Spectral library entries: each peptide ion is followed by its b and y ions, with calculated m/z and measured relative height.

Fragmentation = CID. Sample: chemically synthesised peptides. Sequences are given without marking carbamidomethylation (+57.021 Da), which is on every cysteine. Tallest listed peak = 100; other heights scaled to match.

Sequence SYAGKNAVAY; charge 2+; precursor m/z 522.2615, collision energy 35
182.08 (rel. int. 42) y1
251.10 (rel. int. 32) b2
253.12 (rel. int. 57) y2
254.13 (rel. int. 6) b5 2+
322.14 (rel. int. 12) b3
346.67 (rel. int. 2) b7 2+
352.19 (rel. int. 4) y3
379.16 (rel. int. 2) b4
396.21 (rel. int. 6) b8 2+
397.21 (rel. int. 10) y8 2+
423.22 (rel. int. 8) y4
431.72 (rel. int. 44) b9 2+
478.75 (rel. int. 2) y9 2+
507.26 (rel. int. 4) b5
537.27 (rel. int. 1) y5
665.36 (rel. int. 3) y6
692.34 (rel. int. 9) b7
722.38 (rel. int. 26) y7
791.40 (rel. int. 100) b8
793.42 (rel. int. 81) y8
862.44 (rel. int. 80) b9

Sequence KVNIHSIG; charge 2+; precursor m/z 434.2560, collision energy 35
189.12 (rel. int. 13) y2
228.17 (rel. int. 3) b2
276.16 (rel. int. 8) y3
296.68 (rel. int. 7) b5 2+
340.20 (rel. int. 39) b6 2+
342.21 (rel. int. 2) b3
370.21 (rel. int. 1) y7 2+
396.74 (rel. int. 100) b7 2+
413.21 (rel. int. 21) y4
455.30 (rel. int. 9) b4
526.30 (rel. int. 3) y5
592.36 (rel. int. 38) b5
640.34 (rel. int. 13) y6
679.39 (rel. int. 24) b6
739.41 (rel. int. 23) y7

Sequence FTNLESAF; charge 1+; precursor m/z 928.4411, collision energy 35
363.17 (rel. int. 5) b3
453.20 (rel. int. 2) y4
476.25 (rel. int. 9) b4
566.28 (rel. int. 4) y5
605.29 (rel. int. 44) b5
680.33 (rel. int. 3) y6
692.33 (rel. int. 26) b6
763.36 (rel. int. 100) b7
781.37 (rel. int. 2) y7

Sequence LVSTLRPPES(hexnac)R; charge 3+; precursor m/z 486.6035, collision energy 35
213.16 (rel. int. 13) b2
465.23 (rel. int. 1) y2
472.74 (rel. int. 2) y6 2+
529.29 (rel. int. 4) y7 2+
579.81 (rel. int. 6) y8 2+
623.33 (rel. int. 100) y9 2+
672.86 (rel. int. 4) y10 2+

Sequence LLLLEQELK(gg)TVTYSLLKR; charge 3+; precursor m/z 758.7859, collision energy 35
227.18 (rel. int. 14) b2
303.21 (rel. int. 2) y2
340.26 (rel. int. 20) b3
390.24 (rel. int. 2) y6 2+
416.30 (rel. int. 3) y3
440.77 (rel. int. 7) y7 2+
453.34 (rel. int. 5) b4
490.30 (rel. int. 2) y8 2+
529.38 (rel. int. 3) y4
540.82 (rel. int. 14) y9 2+
582.39 (rel. int. 5) b5
597.86 (rel. int. 2) b9 2+
616.41 (rel. int. 10) y5
661.89 (rel. int. 8) y10 2+
710.44 (rel. int. 3) b6
718.44 (rel. int. 20) y11 2+
779.48 (rel. int. 10) y6
782.96 (rel. int. 25) y12 2+
829.97 (rel. int. 2) b13 2+
839.49 (rel. int. 17) b7
846.99 (rel. int. 71) y13 2+
873.49 (rel. int. 3) b14 2+
880.53 (rel. int. 25) y7
911.51 (rel. int. 78) y14 2+
930.03 (rel. int. 3) b15 2+
952.57 (rel. int. 5) b8
968.05 (rel. int. 78) y15 2+
979.59 (rel. int. 5) y8
1024.59 (rel. int. 100) y16 2+
1080.64 (rel. int. 10) y9
1194.71 (rel. int. 2) b9

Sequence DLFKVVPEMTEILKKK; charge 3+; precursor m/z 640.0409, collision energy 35
202.15 (rel. int. 1) y3 2+
229.12 (rel. int. 10) b2
275.21 (rel. int. 7) y2
315.24 (rel. int. 3) y5 2+
376.19 (rel. int. 11) b3
379.76 (rel. int. 2) y6 2+
400.24 (rel. int. 2) b7 2+
403.30 (rel. int. 7) y3
430.28 (rel. int. 9) y7 2+
464.76 (rel. int. 2) b8 2+
495.80 (rel. int. 14) y8 2+
504.28 (rel. int. 11) b4
516.39 (rel. int. 21) y4
530.28 (rel. int. 2) b9 2+
560.33 (rel. int. 4) y9 2+
580.80 (rel. int. 5) b10 2+
603.35 (rel. int. 33) b5
608.85 (rel. int. 72) y10 2+
629.47 (rel. int. 41) y5
645.33 (rel. int. 2) b11 2+
658.39 (rel. int. 33) y11 2+
701.87 (rel. int. 8) b12 2+
702.42 (rel. int. 59) b6
707.92 (rel. int. 71) y12 2+
758.51 (rel. int. 21) y6
771.97 (rel. int. 71) y13 2+
799.47 (rel. int. 2) b7
822.46 (rel. int. 2) b14 2+
845.50 (rel. int. 50) y14 2+
859.56 (rel. int. 22) y7
886.50 (rel. int. 100) b15 2+
928.51 (rel. int. 37) b8
990.60 (rel. int. 8) y8
1059.55 (rel. int. 10) b9
1119.64 (rel. int. 3) y9
1160.60 (rel. int. 2) b10
1216.70 (rel. int. 11) y10
1289.64 (rel. int. 7) b11
1402.73 (rel. int. 3) b12
1515.81 (rel. int. 3) b13

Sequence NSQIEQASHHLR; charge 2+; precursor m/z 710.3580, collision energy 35
288.20 (rel. int. 11) y2
330.14 (rel. int. 22) b3
424.73 (rel. int. 2) y7 2+
425.26 (rel. int. 40) y3
443.22 (rel. int. 12) b4
489.25 (rel. int. 1) y8 2+
545.79 (rel. int. 14) y9 2+
562.32 (rel. int. 37) y4
572.27 (rel. int. 6) b5
609.82 (rel. int. 19) y10 2+
623.30 (rel. int. 3) b11 2+
649.35 (rel. int. 55) y5
653.34 (rel. int. 28) y11 2+
700.33 (rel. int. 17) b6
720.39 (rel. int. 33) y6
771.36 (rel. int. 7) b7
848.45 (rel. int. 49) y7
858.40 (rel. int. 5) b8
977.49 (rel. int. 100) y8
995.45 (rel. int. 19) b9
1090.58 (rel. int. 36) y9
1132.51 (rel. int. 18) b10
1218.63 (rel. int. 4) y10
1245.60 (rel. int. 22) b11

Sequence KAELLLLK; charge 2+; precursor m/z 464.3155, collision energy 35
147.11 (rel. int. 16) y1
200.14 (rel. int. 6) b2
260.20 (rel. int. 19) y2
329.18 (rel. int. 3) b3
373.28 (rel. int. 12) y3
442.27 (rel. int. 9) b4
486.36 (rel. int. 6) y4
555.35 (rel. int. 9) b5
599.45 (rel. int. 16) y5
668.43 (rel. int. 31) b6
728.49 (rel. int. 38) y6
781.52 (rel. int. 47) b7
799.53 (rel. int. 100) y7

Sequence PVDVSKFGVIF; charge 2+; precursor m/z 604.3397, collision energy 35
197.13 (rel. int. 7) b2
279.17 (rel. int. 8) y2
312.16 (rel. int. 13) b3
399.23 (rel. int. 1) y7 2+
411.22 (rel. int. 12) b4
448.77 (rel. int. 2) y8 2+
465.26 (rel. int. 20) b9 2+
498.26 (rel. int. 22) b5
521.80 (rel. int. 100) b10 2+
582.33 (rel. int. 5) y5
626.35 (rel. int. 6) b6
710.42 (rel. int. 8) y6
773.42 (rel. int. 2) b7
797.46 (rel. int. 28) y7
896.52 (rel. int. 9) y8
929.51 (rel. int. 35) b9
1011.55 (rel. int. 47) y9
1042.59 (rel. int. 14) b10
1110.62 (rel. int. 3) y10

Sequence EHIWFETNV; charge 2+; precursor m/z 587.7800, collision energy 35
232.13 (rel. int. 31) y2
267.11 (rel. int. 8) b2
283.64 (rel. int. 1) b4 2+
333.18 (rel. int. 49) y3
357.17 (rel. int. 10) b5 2+
380.19 (rel. int. 27) b3
421.70 (rel. int. 13) b6 2+
462.22 (rel. int. 34) y4
472.22 (rel. int. 21) b7 2+
523.26 (rel. int. 10) y8 2+
529.24 (rel. int. 97) b8 2+
566.27 (rel. int. 66) b4
609.29 (rel. int. 38) y5
713.34 (rel. int. 56) b5
795.37 (rel. int. 13) y6
842.38 (rel. int. 100) b6
908.45 (rel. int. 7) y7
943.43 (rel. int. 55) b7
1057.47 (rel. int. 37) b8

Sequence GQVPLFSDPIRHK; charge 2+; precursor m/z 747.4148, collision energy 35
284.17 (rel. int. 3) y2
285.16 (rel. int. 5) b3
383.22 (rel. int. 1) y6 2+
440.27 (rel. int. 5) y3
495.29 (rel. int. 3) b5
500.27 (rel. int. 5) y8 2+
553.36 (rel. int. 2) y4
556.81 (rel. int. 3) y9 2+
605.34 (rel. int. 100) y10 2+
642.36 (rel. int. 13) b6
650.41 (rel. int. 91) y5
654.87 (rel. int. 18) y11 2+
674.36 (rel. int. 15) b12 2+
718.90 (rel. int. 6) y12 2+
729.39 (rel. int. 36) b7
765.44 (rel. int. 5) y6
844.42 (rel. int. 22) b8
852.47 (rel. int. 14) y7
999.54 (rel. int. 11) y8
1054.56 (rel. int. 2) b10
1112.62 (rel. int. 4) y9
1209.67 (rel. int. 32) y10
1210.66 (rel. int. 33) b11
1308.74 (rel. int. 2) y11
1347.72 (rel. int. 6) b12